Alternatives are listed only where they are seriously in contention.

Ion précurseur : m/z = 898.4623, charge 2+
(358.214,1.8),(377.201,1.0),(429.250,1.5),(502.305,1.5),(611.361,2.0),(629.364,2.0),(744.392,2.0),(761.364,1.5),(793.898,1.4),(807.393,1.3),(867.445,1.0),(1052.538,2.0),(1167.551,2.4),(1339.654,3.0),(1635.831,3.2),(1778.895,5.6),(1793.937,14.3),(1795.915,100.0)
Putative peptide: PIFATVDGQEK[+86.0368]FETK
Posterior probability: 0.40
Measured neutral mass: 1794.910 Da
Peak assignments: 377.201 [y3], 867.445 [y6], 1167.551 [y9], 358.214 [b3], 429.250 [b4], 629.364 [b6], 744.392 [b7], 611.361 [b6-H2O], 1795.915 [prec]

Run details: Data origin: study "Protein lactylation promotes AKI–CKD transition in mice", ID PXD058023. Sampled organism(s): Mus musculus. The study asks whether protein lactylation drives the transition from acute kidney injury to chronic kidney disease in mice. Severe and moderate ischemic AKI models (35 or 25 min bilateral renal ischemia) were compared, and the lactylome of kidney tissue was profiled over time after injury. Sample details: material: kidney. Digested with trypsin. MS instrument: timsTOF Pro. Fragment peaks have been charge-reduced to 1+ wherever their charge could be determined.